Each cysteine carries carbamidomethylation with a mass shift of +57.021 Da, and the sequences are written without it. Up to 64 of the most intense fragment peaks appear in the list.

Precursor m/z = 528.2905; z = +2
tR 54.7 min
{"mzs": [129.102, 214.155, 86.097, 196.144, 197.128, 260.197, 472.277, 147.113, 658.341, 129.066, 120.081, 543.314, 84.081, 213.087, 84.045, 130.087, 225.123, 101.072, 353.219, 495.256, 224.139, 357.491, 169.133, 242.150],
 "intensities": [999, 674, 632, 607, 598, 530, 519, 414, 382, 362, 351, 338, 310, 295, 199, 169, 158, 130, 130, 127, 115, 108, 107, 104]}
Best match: QIGVDAPDLK [99%]
Chemical formula: C46H78N12O16
Monoisotopic mass: 1054.5659 Da
Explained intensity: 73%
Precursor neutral mass: 1054.566 Da
Ion assignments:
- 147.113: y1+
- 260.197: y2+
- 472.277: y4+
- 543.314: y5+
- 658.341: y6+
- 242.150: b2+
- 129.102: y1-H2O+
- 130.087: y1-NH3+
- 224.139: b2-H2O+
- 225.123: b2-NH3+
- 495.256: b5-H2O+
- 101.072: a1+
- 214.155: a2+
- 213.087: internal-PD
- 84.045: imm(Q-NH3)
- 84.081: imm(K-NH3)
- 86.097: imm(L/I)

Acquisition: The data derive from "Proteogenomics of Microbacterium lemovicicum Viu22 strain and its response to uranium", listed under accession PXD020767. The sample was obtained from Microbacterium sp. LEw-1055. Shotgun proteomics of the bacterium Microbacterium lemovicicum Viu22 exposed to 10 µM uranyl nitrate versus an untreated control, sampled at 30 min, 4 h and 24 h. Proteins were identified against a database derived from the strain's complete genome. Sample details: strain: Viu22. The enzyme used for digestion was trypsin. The instrument in this experiment was Q Exactive HF.